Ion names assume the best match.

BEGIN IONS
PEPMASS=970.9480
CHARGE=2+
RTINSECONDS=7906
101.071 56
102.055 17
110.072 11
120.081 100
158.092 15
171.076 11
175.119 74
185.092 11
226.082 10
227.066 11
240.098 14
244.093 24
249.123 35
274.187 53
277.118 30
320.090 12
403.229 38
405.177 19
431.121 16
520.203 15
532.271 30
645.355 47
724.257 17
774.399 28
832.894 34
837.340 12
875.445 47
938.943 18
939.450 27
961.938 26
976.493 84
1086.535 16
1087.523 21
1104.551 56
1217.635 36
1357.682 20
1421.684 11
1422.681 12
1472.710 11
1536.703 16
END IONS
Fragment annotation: 120.081 = immonium F, 976.493 = y8, 175.119 = y1, 101.071 = immonium Q, 1104.551 = y9, 274.187 = y2, 645.355 = y5, 875.445 = y7, 403.229 = y3, 1217.635 = y10, 249.123 = a2, 832.894 = y14++, 532.271 = y4, 277.118 = b2, 774.399 = y6, 939.450 = parent-CH4SO++ isotope, 961.938 = parent-H2O++, 244.093 = int QD, 1087.523 = y9-NH3, 405.177 = b3, 938.943 = parent-CH4SO++, 102.055 = immonium E, 724.257 = b6, 1086.535 = y9-H2O, 158.092 = y1-NH3, 520.203 = b4, 837.340 = b7, 1422.681 = y12 isotope, 320.090 = int DGM(ox), 1421.684 = y12, 1472.710 = y13-CH4SO
Potential peptides:
1. FEQDGM(ox)LQTTELEEVR | high
Theoretical neutral mass: 1939.8833 Da
Error: -1.0 ppm
Bond coverage: 13 of 15
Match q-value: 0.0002
Neutral mass: 1939.881 Da
Order not fixed by the main ion series: F1-E2, G5-M6

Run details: organism=Brugia malayi. The sample: material: whole worms; time: adult male; treatment: PNGase F deglycosylation in 18O water; extract: total tryptic peptides (no enrichment). Proteolysis was carried out with trypsin. Mass spectrometer: Q Exactive.